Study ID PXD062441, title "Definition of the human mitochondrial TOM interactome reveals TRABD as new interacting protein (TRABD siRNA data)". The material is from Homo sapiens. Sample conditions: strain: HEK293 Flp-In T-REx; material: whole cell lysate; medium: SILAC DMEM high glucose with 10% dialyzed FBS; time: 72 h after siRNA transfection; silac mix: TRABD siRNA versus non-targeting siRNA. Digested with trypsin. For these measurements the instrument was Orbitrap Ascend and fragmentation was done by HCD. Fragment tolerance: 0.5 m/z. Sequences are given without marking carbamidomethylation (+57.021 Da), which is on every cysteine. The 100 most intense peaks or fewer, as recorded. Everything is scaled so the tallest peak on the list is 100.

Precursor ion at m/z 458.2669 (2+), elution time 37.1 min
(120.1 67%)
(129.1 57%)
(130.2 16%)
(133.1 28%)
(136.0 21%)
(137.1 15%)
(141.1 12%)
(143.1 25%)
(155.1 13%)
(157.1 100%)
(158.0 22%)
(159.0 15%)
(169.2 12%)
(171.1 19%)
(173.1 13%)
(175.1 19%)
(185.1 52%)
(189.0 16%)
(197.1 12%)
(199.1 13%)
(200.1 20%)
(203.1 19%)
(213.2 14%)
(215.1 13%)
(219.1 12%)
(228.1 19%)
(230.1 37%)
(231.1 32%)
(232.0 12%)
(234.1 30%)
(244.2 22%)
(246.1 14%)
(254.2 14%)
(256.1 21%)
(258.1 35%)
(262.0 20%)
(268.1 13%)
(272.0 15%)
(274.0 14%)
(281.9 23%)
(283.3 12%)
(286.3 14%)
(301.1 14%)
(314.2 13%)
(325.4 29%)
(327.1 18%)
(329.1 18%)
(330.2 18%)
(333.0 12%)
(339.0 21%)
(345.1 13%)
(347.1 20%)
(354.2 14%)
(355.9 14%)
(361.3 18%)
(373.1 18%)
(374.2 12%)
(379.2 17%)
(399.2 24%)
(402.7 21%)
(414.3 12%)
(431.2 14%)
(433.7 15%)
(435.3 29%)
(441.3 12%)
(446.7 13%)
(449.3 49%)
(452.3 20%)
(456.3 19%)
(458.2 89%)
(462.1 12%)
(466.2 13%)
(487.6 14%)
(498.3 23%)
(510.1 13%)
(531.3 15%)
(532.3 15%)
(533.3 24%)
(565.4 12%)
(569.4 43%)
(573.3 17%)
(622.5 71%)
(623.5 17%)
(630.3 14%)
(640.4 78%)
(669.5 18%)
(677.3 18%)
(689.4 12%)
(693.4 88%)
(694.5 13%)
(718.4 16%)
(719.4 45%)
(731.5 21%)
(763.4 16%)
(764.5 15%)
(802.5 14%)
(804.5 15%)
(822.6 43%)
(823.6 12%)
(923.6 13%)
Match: QFAAVLTR[Label:13C(6)15N(4)] - confident, 99%
Calculated monoisotopic mass: 914.5213 Da
Bond coverage: 6 of 7
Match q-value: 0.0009
Order taken from the database: Q1-F2
Ion assignments:
120.1 → F immonium
185.1 → y1
258.1 → b2-H2O
268.1 → y2-H2O
329.1 → b3-H2O
330.2 → b3-NH3
347.1 → b3
399.2 → y3
449.3 → precursor-H2O²⁺
498.3 → y4
569.4 → y5
630.3 → b6
640.4 → y6
731.5 → b7